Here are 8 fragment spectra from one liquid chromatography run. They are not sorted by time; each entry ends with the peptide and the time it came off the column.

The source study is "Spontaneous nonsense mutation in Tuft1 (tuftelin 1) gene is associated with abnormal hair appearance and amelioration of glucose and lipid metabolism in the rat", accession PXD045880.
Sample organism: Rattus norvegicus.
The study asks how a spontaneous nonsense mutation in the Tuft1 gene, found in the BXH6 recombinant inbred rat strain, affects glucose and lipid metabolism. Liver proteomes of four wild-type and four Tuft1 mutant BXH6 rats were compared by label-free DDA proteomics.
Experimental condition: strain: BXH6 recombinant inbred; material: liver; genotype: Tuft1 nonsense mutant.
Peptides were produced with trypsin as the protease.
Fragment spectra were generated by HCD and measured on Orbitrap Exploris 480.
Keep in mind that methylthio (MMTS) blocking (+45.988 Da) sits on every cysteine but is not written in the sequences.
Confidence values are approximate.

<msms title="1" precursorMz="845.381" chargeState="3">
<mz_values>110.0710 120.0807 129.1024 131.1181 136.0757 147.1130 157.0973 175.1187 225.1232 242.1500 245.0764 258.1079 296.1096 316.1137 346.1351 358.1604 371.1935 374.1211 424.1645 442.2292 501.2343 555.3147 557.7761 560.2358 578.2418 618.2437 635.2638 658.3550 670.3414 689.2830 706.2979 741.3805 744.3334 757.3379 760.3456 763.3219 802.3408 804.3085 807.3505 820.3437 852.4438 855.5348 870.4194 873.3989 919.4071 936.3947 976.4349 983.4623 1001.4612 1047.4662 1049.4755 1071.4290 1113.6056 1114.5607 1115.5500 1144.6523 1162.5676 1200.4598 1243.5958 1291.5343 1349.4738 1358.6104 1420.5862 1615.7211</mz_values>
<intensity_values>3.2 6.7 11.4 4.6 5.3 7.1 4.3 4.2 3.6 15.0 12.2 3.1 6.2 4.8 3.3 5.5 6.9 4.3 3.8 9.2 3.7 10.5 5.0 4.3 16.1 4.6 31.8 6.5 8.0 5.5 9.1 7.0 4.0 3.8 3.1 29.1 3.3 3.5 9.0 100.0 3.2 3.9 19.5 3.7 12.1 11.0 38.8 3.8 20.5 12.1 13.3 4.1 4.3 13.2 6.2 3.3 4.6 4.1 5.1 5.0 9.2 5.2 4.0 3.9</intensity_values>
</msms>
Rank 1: LQEALDAEMLEDEAGVGGAGPGGACK
Reliability: 99%
Also possible: -
Fragment assignments: y1 (147.11); y2 (296.11); y4 (424.16); y6 (578.24); y7 (635.26); y8 (706.30); y9 (763.32); y10 (820.34); y11 (919.41); y12 (976.43); y13 (1047.47); y15 (1291.53); y16 (1420.59); b2 (242.15); b3 (371.19); b4 (442.23); b5 (555.31); b6 (670.34); b7 (741.38); b8 (870.42); b9 (1001.46); b11 (1243.60); b12 (1358.61); b15 (1615.72); y1-H2O (129.10); y7-NH3 (618.24); y8-NH3 (689.28); b2-NH3 (225.12); b9-H2O (983.46); GV internal (157.10); ED internal (245.08); QE internal (258.11); DAE internal (316.11); LED internal (358.16); EDE internal (374.12)
Retention time: 98.1 min

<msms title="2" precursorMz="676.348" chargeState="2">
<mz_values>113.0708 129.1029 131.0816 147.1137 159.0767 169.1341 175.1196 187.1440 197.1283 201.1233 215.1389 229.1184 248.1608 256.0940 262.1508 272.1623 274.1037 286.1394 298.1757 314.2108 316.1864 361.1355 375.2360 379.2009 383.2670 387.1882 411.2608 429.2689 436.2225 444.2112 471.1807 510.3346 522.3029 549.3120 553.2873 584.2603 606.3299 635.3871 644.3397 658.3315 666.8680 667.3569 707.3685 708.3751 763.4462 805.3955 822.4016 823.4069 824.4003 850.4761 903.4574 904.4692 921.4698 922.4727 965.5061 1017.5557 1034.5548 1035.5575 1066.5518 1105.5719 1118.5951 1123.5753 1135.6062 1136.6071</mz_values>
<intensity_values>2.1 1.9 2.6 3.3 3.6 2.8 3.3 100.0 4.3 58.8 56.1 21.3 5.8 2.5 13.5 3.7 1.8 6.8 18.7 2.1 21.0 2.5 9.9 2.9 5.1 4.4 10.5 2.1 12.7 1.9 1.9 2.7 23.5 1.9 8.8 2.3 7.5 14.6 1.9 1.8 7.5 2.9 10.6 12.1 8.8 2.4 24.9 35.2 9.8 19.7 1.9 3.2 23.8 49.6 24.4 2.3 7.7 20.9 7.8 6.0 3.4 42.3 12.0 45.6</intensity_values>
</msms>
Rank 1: DLGTDSQIFISR
Reliability: 99%
Also possible: -
Fragment assignments: y1 (175.12); y2 (262.15); y3 (375.24); y4 (522.30); y5 (635.39); y6 (763.45); y7 (850.48); y8 (965.51); y9 (1066.55); y10 (1123.58); b2 (229.12); b3 (286.14); b4 (387.19); y10-H2O (1105.57); y10-H2O++ (553.29); a2 (201.12); GTD-H2O internal (256.09); LGT internal (272.16); GTD internal (274.10); GTDS internal (361.14); DSQI internal (444.21)
Further peaks fit a co-eluting peptide: TLTIVDTGIGMTK, charge 2, m/z 675.37; its peaks: y1 (147.11); b2 (215.14); y2 (248.16); b3 (316.19); y3 (379.20); b4 (429.27); y4 (436.22); y6 (606.33); y8 (822.40); y9 (921.47); y10 (1034.55); y11 (1135.61)
Retention time: 80.0 min

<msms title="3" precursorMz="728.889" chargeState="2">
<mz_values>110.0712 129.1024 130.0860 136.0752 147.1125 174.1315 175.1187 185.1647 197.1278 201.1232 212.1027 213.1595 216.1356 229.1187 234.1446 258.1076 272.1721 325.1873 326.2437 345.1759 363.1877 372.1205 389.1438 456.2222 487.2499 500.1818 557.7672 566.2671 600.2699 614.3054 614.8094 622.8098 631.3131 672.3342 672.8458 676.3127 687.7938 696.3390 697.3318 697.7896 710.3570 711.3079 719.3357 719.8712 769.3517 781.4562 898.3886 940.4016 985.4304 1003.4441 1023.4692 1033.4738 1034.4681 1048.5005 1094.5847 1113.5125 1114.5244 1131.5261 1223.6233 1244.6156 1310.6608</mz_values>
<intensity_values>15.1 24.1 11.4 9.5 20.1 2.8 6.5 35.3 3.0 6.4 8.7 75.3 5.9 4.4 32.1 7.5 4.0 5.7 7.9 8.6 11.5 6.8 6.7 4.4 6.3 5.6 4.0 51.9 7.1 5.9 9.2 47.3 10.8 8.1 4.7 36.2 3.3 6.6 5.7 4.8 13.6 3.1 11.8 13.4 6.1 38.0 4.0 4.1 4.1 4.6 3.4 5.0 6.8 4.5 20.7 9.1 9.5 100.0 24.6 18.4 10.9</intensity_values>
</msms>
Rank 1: LVIPSRDPTDESK
Reliability: 99%
Also possible: -
Fragment assignments: y1 (147.11); y2 (234.14); y3 (363.19); y6 (676.31); y9 (1034.47); y10 (1131.53); y10++ (566.27); y11 (1244.62); y11++ (622.81); b2 (213.16); b3 (326.24); b7 (781.46); b10 (1094.58); b11 (1223.62); b12 (1310.66); y1-H2O (129.10); y1-NH3 (130.09); y2-H2O (216.14); y3-H2O (345.18); y10-H2O (1113.51); a2 (185.16); PSRD internal (456.22); y10-H2O isotope (1114.52)
Retention time: 39.6 min

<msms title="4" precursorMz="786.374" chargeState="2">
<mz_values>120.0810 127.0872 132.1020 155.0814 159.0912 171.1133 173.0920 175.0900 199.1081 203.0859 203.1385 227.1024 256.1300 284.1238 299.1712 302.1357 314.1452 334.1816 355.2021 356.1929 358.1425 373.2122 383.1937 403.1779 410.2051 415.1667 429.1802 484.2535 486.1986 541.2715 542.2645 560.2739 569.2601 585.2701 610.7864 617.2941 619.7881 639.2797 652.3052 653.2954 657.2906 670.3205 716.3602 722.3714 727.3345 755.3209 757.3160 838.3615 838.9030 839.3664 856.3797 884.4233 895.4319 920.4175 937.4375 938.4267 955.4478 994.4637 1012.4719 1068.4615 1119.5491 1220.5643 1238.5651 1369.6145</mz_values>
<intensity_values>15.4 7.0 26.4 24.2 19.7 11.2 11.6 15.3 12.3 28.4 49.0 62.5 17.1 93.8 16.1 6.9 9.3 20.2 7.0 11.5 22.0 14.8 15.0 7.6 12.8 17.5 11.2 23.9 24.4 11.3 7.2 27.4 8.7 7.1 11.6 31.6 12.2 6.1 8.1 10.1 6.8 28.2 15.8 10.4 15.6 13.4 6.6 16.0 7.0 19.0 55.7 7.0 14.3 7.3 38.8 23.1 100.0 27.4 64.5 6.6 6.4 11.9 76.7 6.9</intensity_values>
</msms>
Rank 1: VAQGQGEGEVGPEMAL
Reliability: 99%
Also possible: -
Fragment assignments: y1 (132.10); y2 (203.14); y3 (334.18); y5 (560.27); y6 (617.29); y7 (716.36); b2 (171.11); b3 (299.17); b4 (356.19); b5 (484.25); b6 (541.27); b7 (670.32); b8 (727.33); b9 (856.38); b10 (955.45); b11 (1012.47); b13 (1238.57); b14 (1369.61); y5-H2O (542.26); y9-H2O (884.42); b7-H2O (652.31); b7-NH3 (653.30); b9-H2O (838.36); b9-NH3 (839.37); b10-H2O (937.44); b10-NH3 (938.43); b11-H2O (994.46); b13-H2O (1220.56); GP-CO internal (127.09); GP internal (155.08); MA-CO internal (175.09); PE-CO internal (199.11); MA internal (203.09); PE internal (227.10); GPE internal (284.12); QGQ internal (314.15); PEM internal (358.14); EVGP internal (383.19); GPEM internal (415.17); PEMA internal (429.18)
Retention time: 79.4 min

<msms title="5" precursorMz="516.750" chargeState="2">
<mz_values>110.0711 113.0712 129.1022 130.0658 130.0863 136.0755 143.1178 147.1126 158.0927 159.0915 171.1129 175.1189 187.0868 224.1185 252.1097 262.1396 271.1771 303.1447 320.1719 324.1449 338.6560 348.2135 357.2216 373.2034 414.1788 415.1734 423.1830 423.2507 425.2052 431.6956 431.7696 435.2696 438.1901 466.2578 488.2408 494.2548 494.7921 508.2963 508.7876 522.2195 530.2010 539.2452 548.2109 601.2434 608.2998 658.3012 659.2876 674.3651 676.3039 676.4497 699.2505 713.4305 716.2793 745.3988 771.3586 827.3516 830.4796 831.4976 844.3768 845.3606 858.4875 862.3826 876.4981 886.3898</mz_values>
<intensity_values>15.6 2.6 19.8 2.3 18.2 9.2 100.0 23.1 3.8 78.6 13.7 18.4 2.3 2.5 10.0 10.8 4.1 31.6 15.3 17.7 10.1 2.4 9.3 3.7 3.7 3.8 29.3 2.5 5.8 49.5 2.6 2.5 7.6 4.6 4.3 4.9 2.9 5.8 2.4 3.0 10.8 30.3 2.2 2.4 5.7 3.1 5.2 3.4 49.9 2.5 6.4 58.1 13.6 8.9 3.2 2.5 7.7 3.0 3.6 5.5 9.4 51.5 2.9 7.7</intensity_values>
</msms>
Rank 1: GIWHNYDK
Reliability: 99%
Also possible: -
Fragment assignments: y1 (147.11); y2 (262.14); y3 (425.21); y4 (539.25); y5 (676.30); y5++ (338.66); y6 (862.38); y6++ (431.70); y7++ (488.24); b2 (171.11); b4 (494.25); b5 (608.30); b6 (771.36); b7 (886.39); y1-H2O (129.10); y1-NH3 (130.09); y4-NH3 (522.22); y5-H2O (658.30); y6-H2O (844.38); y6-NH3 (845.36); y6-NH3++ (423.18); a2 (143.12); a4 (466.26); HN internal (252.11); WH internal (324.14); HNY internal (415.17); WHN internal (438.19); HNYD internal (530.20); immonium H (110.07); immonium Y (136.08); immonium W (159.09)
Retention time: 29.7 min

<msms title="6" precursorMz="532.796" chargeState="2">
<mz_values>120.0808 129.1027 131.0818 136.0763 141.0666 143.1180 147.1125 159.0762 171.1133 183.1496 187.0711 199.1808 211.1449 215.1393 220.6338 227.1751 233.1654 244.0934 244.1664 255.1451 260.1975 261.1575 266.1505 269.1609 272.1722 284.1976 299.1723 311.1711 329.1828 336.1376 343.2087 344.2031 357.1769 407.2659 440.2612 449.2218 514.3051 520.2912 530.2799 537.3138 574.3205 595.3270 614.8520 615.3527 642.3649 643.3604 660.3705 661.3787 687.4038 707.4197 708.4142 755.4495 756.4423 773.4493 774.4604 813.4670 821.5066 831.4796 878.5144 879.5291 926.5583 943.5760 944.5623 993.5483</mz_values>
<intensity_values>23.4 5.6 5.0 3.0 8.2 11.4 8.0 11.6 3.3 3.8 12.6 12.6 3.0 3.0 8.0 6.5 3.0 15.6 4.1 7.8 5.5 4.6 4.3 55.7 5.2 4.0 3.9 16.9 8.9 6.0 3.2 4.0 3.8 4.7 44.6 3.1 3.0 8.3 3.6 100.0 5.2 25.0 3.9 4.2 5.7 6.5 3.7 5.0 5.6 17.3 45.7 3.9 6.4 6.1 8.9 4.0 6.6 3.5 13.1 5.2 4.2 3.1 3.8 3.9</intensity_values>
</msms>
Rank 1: ADGLLGMFLK
Reliability: 99%
Also possible: -
Fragment assignments: y1 (147.11); y2 (260.20); y3 (407.27); y5 (595.33); y6 (708.41); y7 (821.51); y8 (878.51); y9 (993.55); b2 (187.07); b3 (244.09); b4 (357.18); y1-H2O (129.10); a2 (159.08); a4 (329.18); GMF internal (336.14); LGMF internal (449.22); immonium F (120.08)
Further peaks fit a co-eluting peptide: LLGQFTLIGIPPAPR, charge 3, m/z 531.66; its peaks: b2 (227.18); y2 (272.17); b3 (284.20); y3 (343.21); y4 (440.26); y5 (537.31); b6 (660.37); y7 (707.42)
Retention time: 110.6 min

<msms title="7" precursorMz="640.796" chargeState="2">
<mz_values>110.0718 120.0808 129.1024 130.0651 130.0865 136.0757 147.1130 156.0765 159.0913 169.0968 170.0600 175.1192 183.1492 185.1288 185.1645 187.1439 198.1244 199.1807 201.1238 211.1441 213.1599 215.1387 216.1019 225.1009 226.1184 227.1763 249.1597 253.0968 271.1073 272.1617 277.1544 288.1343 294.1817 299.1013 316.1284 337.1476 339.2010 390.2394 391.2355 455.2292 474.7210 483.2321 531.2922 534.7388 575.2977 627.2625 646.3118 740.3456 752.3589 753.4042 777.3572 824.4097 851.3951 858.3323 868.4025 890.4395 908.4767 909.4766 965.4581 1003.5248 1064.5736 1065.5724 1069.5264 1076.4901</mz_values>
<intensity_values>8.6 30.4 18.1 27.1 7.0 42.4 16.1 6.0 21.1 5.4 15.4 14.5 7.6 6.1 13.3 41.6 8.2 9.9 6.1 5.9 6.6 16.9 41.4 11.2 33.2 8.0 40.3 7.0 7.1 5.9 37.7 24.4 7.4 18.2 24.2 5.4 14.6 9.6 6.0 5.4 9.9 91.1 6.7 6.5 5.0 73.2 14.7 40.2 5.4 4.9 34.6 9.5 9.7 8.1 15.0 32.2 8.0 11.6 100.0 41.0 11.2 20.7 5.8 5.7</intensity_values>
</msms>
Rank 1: WEPQLPSCFK
Reliability: 99%
Also possible: -
Fragment assignments: y1 (147.11); y2 (294.18); y5 (627.26); y6 (740.35); y7 (868.40); y8 (965.46); y8++ (483.23); b2 (316.13); y1-H2O (129.10); y1-NH3 (130.09); y2-NH3 (277.15); y8-NH3++ (474.72); y9-H2O (1076.49); a2 (288.13); LP-CO internal (183.15); PQ-CO internal (198.12); LP internal (211.14); PQ internal (226.12); PQL internal (339.20); immonium F (120.08); immonium W (159.09)
Further peaks fit a co-eluting peptide: YLLLMDLQDR, charge 2, m/z 640.34; its peaks: y1 (175.12); b3 (390.24); y5 (646.31); y6 (777.36); y7 (890.44); y8 (1003.52)
Retention time: 98.4 min

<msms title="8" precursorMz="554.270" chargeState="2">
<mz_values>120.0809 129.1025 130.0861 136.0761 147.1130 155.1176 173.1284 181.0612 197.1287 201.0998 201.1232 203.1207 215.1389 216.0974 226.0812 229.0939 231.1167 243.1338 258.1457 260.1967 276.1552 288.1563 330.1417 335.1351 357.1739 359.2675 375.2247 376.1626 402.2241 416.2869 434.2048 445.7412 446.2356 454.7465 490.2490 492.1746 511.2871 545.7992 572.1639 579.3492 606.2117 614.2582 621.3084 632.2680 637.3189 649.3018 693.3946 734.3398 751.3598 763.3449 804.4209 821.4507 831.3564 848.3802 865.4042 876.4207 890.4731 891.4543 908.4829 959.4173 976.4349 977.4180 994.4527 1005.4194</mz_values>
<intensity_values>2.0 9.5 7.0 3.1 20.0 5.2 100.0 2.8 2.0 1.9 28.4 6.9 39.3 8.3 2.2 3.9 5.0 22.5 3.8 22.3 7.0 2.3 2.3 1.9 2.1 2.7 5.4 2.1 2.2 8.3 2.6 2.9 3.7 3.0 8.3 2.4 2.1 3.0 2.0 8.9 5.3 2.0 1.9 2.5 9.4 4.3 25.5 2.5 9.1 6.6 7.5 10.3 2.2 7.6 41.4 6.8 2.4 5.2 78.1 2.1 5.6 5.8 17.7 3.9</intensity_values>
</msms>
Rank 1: LENNFDDIK
Reliability: 99%
Also possible: -
Fragment assignments: y1 (147.11); y2 (260.20); y3 (375.22); y4 (490.25); y5 (637.32); y6 (751.36); y7 (865.40); y8 (994.45); b2 (243.13); b3 (357.17); y1-H2O (129.10); y1-NH3 (130.09); y6-NH3 (734.34); y7-NH3 (848.38); y8-H2O (976.43); y8-NH3 (977.42); a2 (215.14); NNF internal (376.16); NFDD internal (492.17); immonium F (120.08)
Further peaks fit a co-eluting peptide: SLSQNYGVLK, charge 2, m/z 554.80; its peaks: b2 (201.12); b3 (288.16); y3 (359.27); y4 (416.29); y5 (579.35); y6 (693.39); y7 (821.45); y8 (908.48)
Retention time: 46.3 min